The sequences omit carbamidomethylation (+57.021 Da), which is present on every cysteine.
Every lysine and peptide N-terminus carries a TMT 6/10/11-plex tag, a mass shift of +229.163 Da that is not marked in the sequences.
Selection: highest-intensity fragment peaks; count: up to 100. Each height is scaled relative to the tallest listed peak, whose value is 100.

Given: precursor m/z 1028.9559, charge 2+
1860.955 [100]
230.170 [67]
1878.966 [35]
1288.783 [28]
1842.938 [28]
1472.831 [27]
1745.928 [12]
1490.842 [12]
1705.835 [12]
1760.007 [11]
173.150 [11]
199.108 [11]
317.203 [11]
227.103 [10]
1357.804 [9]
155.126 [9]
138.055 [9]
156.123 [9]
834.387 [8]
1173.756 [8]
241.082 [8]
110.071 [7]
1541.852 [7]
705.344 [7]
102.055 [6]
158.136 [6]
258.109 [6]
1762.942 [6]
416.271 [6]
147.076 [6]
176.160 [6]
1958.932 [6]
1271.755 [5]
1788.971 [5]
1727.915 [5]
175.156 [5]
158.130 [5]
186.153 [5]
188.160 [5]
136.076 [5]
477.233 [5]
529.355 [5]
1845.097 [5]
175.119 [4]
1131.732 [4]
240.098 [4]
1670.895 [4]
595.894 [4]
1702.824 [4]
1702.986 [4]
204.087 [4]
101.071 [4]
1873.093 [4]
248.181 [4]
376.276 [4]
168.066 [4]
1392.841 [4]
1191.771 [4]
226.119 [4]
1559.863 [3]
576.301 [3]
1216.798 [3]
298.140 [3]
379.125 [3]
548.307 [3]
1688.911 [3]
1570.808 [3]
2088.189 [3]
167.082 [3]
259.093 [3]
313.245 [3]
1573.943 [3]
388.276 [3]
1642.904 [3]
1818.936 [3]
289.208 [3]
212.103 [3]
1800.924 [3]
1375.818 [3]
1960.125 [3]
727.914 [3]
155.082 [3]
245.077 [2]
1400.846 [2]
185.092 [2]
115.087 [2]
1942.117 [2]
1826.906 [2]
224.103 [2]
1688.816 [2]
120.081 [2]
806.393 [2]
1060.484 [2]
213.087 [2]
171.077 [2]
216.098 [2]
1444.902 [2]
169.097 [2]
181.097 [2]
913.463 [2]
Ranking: {"SVLMKRDS(+79.97)DS(+79.97)EGD": 0.90}
Molecular formula: C72[13C]8H137N19[15N]2O35P2S
Calculated mass: 2055.8991 Da
Intensity explained: 25%
Backbone bonds with an ion: 6 of 12
From protein: Phosducin-like protein 3 (PDCL3, Q9H2J4)
Location: 227-239
Species: Homo sapiens
Ions assigned: 102.055 = imm E | 230.170 = whole tag | 289.208 = a1 | 317.203 = b1 | 388.276 = a2 | 416.271 = b2 | 529.355 = b3 | 1173.756 = b6 | 1271.755 = b7-NH3 | 1288.783 = b7 | 1357.804 = b8-H3PO4 | 1472.831 = b9-H3PO4 | 1570.808 = b9

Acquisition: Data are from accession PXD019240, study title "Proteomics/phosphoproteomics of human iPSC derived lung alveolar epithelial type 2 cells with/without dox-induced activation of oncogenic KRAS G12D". The sample comes from Homo sapiens. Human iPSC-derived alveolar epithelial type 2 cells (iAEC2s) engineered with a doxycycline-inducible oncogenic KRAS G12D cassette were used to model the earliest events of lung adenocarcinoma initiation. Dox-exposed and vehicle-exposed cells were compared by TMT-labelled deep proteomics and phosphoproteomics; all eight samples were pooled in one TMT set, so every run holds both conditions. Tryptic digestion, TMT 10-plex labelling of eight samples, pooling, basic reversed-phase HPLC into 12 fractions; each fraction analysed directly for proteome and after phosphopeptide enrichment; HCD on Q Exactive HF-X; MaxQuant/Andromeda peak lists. Sample conditions: strain: iPSC line with NKX2-1 GFP and SFTPC tdTomato reporters; material: iPSC-derived alveolar epithelial type 2 cells; genotype: doxycycline-inducible KRAS G12D in AAVS1; extract: phosphopeptide enrichment; tmt mix: doxycycline vs vehicle. The peptides result from digestion with trypsin. The instrument used was Q Exactive HF-X. Fragment peaks have been charge-reduced to 1+ wherever their charge could be determined.